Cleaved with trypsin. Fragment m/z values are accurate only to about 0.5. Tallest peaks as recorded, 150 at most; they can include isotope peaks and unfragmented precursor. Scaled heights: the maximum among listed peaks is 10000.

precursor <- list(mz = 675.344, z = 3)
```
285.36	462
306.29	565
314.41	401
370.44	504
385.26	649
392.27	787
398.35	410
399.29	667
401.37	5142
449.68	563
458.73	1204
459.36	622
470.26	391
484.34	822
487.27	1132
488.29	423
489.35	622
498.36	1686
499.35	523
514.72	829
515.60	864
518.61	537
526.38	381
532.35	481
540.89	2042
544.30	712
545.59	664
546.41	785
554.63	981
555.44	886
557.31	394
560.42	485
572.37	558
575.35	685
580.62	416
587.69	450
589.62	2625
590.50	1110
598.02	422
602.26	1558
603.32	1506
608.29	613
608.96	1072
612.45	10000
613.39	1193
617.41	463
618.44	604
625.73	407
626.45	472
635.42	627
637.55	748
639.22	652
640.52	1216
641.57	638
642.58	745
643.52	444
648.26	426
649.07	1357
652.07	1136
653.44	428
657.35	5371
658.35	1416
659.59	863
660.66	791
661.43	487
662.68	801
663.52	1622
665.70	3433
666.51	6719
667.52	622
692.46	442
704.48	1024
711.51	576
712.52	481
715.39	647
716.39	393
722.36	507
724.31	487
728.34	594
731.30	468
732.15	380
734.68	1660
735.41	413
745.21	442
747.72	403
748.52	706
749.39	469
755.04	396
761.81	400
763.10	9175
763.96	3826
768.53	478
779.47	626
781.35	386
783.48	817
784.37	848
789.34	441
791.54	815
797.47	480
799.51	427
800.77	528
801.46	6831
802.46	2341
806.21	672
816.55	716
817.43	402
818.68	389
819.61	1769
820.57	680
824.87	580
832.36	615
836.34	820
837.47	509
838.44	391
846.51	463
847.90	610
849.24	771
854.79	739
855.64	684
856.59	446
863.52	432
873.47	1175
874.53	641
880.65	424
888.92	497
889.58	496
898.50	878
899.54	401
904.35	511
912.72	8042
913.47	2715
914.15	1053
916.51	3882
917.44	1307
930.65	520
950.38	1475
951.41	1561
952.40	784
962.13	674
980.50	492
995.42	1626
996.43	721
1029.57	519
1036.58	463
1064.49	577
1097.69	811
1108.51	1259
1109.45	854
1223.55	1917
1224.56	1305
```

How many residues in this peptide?
A total of 18 residues.

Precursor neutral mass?
In daltons, 2023.010, from (m/z − 1.00728) × 3.

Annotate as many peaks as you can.
612.45 b11++, 801.46 y7, 401.37 y7++, 916.51 y8, 802.46 y7 isotope, 1223.55 b11, 498.36 b9++, 995.42 b9, 917.44 y8 isotope, 1224.56 b11 isotope, 1108.51 b10, 640.52 y11++, 458.73 y8++, 704.48 y6, 554.63 b10++, 515.60 y9++, 1109.45 b10 isotope, 784.37 y7-NH3, 996.43 b9 isotope, 832.36 b8, 1029.57 y9

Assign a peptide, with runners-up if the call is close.
LKTASDESYLDPTNLQTK
ID confidence: high